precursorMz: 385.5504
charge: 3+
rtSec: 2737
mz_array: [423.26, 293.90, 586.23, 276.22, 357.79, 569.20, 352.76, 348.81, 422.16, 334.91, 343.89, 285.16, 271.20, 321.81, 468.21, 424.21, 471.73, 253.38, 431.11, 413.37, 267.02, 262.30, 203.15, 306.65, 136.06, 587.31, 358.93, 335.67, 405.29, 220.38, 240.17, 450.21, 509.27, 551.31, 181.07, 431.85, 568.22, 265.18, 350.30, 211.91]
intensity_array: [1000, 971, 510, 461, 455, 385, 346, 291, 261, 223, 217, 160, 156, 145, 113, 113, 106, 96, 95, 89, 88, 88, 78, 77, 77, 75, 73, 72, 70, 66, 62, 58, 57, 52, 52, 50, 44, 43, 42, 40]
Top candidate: GR(+6)FTTYEIR(+6)
Probability correct: 0.99
Molecular formula: C39[13C]12H79N15O15; Calculated monoisotopic mass: 1153.6283 Da; Error: +1.0 ppm; Backbone bonds with an ion: 4 of 8; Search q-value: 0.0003; Protein match: Sorting nexin-3 (SNX3, O60493); Position in protein: 44-52; Protein's organism: Homo sapiens; Measured neutral mass: 1153.629 Da
Ion assignments:
mz,ion
181.07,y_1
423.26,y_3
586.23,y_4
293.90,y_4++
569.20,b_5
431.11,b_7++
568.22,y_4-H2O
450.21,b_4-H2O
551.31,b_5-H2O
357.79,b_6-H2O++
422.16,b_7-H2O++
276.22,y_2-H2O or b_5-H2O++
468.21,b_4 or y_7++
136.06,Imm-Y
424.21,y_3 isotope
587.31,y_4 isotope

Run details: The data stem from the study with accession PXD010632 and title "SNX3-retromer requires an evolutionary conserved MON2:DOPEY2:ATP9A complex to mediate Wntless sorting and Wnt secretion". Species sampled: Homo sapiens. Recorded for this sample: strain: RPE-1; material: cell lysate; extract: GFP nanotrap immunoprecipitation; silac channels: GFP (light), GFP-SNX3 (medium), GFP-SNX12 (heavy). The sample was digested using trypsin. Recorded with CID fragmentation (instrument: LTQ Orbitrap Velos). Fragments were measured at unit resolution, so match them within 0.5 m/z.